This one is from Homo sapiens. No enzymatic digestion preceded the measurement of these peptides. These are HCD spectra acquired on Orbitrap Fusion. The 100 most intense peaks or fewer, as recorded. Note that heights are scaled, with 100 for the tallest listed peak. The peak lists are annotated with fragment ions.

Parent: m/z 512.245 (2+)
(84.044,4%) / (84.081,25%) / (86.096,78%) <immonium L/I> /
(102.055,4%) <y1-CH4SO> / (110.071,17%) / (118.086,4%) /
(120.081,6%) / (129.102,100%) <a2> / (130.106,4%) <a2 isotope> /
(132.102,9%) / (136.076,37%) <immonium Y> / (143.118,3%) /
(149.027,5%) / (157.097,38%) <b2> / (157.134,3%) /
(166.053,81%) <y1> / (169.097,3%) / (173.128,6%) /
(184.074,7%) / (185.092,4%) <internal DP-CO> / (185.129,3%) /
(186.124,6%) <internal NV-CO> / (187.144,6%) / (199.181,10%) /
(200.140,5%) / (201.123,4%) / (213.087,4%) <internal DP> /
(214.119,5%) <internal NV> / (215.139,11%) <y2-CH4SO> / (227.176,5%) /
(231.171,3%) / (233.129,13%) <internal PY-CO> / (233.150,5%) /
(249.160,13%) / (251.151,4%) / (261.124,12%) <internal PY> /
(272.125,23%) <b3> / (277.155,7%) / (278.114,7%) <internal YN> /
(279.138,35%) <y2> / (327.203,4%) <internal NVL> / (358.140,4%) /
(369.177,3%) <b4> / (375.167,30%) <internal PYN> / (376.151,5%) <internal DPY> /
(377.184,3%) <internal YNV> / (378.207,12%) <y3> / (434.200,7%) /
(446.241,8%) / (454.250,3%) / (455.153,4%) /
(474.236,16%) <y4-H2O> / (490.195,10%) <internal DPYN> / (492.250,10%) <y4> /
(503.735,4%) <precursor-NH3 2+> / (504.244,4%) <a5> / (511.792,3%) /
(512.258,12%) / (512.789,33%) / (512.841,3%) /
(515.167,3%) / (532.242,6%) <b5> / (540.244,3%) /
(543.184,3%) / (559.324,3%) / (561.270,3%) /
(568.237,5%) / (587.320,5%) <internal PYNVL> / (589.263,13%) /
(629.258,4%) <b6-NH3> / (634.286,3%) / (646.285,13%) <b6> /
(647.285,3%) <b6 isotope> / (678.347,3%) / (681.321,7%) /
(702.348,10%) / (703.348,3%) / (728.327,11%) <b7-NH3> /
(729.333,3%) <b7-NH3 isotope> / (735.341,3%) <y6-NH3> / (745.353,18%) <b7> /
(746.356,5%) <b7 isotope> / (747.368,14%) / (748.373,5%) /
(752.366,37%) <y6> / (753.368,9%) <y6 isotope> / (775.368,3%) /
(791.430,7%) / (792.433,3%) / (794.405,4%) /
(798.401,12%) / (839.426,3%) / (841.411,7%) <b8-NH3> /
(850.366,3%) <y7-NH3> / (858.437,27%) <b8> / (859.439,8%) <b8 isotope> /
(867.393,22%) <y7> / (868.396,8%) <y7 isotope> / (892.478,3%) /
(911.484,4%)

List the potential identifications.
GVDPYNVLM(ox) 0.99
Likely also present: ILDDSHLLV [z=2] - y1 118.086, b2 227.176, y2 231.171, b6 681.321, b7 794.405, y7 798.401, y8 911.484